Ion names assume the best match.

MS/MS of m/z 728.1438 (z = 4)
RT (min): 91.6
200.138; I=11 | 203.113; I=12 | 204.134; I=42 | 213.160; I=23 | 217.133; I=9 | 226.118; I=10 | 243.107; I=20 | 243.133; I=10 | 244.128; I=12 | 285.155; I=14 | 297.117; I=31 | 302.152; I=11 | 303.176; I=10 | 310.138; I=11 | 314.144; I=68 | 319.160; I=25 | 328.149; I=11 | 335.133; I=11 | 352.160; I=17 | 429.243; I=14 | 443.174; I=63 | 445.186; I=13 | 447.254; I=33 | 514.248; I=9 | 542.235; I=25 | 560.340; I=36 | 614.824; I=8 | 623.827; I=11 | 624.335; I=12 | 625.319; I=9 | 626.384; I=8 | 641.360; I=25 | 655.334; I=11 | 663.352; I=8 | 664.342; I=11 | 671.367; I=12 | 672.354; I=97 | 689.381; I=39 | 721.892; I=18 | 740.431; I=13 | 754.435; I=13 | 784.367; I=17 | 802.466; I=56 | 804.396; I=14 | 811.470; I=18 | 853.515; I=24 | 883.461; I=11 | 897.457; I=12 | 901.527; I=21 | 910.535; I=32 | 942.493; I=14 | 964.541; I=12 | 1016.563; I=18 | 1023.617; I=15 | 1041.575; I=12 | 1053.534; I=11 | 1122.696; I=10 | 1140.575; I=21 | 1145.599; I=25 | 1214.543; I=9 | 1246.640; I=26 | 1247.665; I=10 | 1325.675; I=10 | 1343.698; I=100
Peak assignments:
- y2, 204.134
- y3, 319.160
- y4, 447.254
- y5, 560.340
- y6, 689.381
- y7, 802.466
- y8, 901.527
- y9, 1016.563
- y10, 1145.599
- y11, 1246.640
- y11^2+, 623.827
- y12, 1343.698
- y12^2+, 672.354
- y13^2+, 721.892
- b3, 314.144
- b4, 445.186
- y4-H2O, 429.243
- y6-H2O, 671.367
- y11-H2O^2+, 614.824
- y12-H2O, 1325.675
- y12-H2O^2+, 663.352
- b3-NH3, 297.117
- b10-NH3, 1053.534
- int. LV, 213.160
- int. NQ, 243.107
- int. IE, 243.133
- int. DK, 244.128
- int. GQV, 285.155
- int. MGL, 302.152
- int. PTE-H2O, 310.138
- int. PTE, 328.149
- int. PTED, 443.174
Best hit: ANQMGLVDKLGQVLVPTEDVIEIKDGK - high
Modified residues: none
Molecular formula: C127H217N33O42S
Calculated monoisotopic mass: 2908.5580 Da
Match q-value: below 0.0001
Protein: Transcription termination/antitermination protein NusG (nusG, A0A0K2G9J3)
Species: Nitrospira moscoviensis
Measured neutral mass: 2908.546 Da
Stretches of unproven order: A1-Q3, G5-L14, G26-K27

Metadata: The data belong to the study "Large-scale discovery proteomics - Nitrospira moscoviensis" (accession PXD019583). Biological source: Nitrospira moscoviensis. Conditions of this sample: run type: fraction series; strain: M-1; genome: NZ_CP011801.1; material: cells; medium: NOB mineral salts medium with nitrite; setting: membrane bioreactor, steady state; extract: soluble protein fraction, high pH reversed-phase fractionated; fraction: high pH fraction 6. Digestion: trypsin. Note that the instrument was Q Exactive.